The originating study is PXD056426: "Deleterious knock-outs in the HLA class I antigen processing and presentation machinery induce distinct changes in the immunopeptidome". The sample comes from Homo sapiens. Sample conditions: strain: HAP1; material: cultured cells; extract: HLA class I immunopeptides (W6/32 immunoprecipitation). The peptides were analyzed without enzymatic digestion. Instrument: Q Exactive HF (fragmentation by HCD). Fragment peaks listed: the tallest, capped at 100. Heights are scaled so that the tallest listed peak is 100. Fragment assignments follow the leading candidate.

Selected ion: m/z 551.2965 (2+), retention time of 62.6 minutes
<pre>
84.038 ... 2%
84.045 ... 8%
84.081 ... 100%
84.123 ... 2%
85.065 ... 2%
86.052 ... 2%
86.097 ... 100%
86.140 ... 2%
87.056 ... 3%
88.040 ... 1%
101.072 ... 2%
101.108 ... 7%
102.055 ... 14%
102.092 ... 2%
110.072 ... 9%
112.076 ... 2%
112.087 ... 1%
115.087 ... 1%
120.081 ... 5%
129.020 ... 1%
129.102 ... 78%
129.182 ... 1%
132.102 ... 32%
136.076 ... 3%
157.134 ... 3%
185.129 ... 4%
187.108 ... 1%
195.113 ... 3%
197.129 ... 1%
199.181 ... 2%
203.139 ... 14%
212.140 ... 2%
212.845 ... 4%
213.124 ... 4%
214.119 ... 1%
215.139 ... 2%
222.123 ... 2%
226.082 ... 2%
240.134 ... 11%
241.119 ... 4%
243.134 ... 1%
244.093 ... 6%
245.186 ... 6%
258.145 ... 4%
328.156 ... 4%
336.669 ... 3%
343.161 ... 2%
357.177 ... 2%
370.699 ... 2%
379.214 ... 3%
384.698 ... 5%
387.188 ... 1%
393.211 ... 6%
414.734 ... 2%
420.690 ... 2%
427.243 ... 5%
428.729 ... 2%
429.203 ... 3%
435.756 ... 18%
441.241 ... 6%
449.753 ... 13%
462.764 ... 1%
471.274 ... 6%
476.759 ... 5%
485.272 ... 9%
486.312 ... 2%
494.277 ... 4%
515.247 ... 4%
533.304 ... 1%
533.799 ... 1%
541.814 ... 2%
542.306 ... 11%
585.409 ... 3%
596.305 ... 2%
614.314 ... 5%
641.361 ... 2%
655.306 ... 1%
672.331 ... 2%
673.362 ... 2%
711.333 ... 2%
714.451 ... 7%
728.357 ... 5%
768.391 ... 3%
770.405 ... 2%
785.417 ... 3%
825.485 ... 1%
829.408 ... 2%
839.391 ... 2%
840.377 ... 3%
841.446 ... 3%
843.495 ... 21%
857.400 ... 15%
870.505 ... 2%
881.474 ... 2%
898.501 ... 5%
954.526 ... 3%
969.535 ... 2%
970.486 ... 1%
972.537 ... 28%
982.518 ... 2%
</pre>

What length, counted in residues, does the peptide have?
The peptide has 9 residues.

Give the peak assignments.
84.045 -> Imm-E-H2O, 84.081 -> Imm-K-NH3, 86.097 -> Imm-L/I, 87.056 -> Imm-N, 101.072 -> Imm-Q, 101.108 -> a(1), 102.055 -> Imm-E, 132.102 -> y(1), 240.134 -> b(2)-H2O, 241.119 -> b(2)-NH3, 245.186 -> y(2), 258.145 -> b(2), 343.161 -> EVN internal, 357.177 -> QEV internal, 420.690 -> b(7)-NH3++, 429.203 -> b(7)++, 515.247 -> b(4), 596.305 -> b(5)-H2O, 614.314 -> b(5), 711.333 -> b(6)-NH3, 728.357 -> b(6), 829.408 -> a(7), 839.391 -> b(7)-H2O, 840.377 -> b(7)-NH3, 857.400 -> b(7), 970.486 -> b(8)

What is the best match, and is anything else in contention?
1. KEQEVNELL [99%]
Probably mixed in: KEEERLIAL [z=2] - 203.139 -> y(2), 387.188 -> b(3), 585.409 -> y(5), 672.331 -> b(5), 714.451 -> y(6), 785.417 -> b(6), 843.495 -> y(7), 898.501 -> b(7), 969.535 -> b(8), 972.537 -> y(8)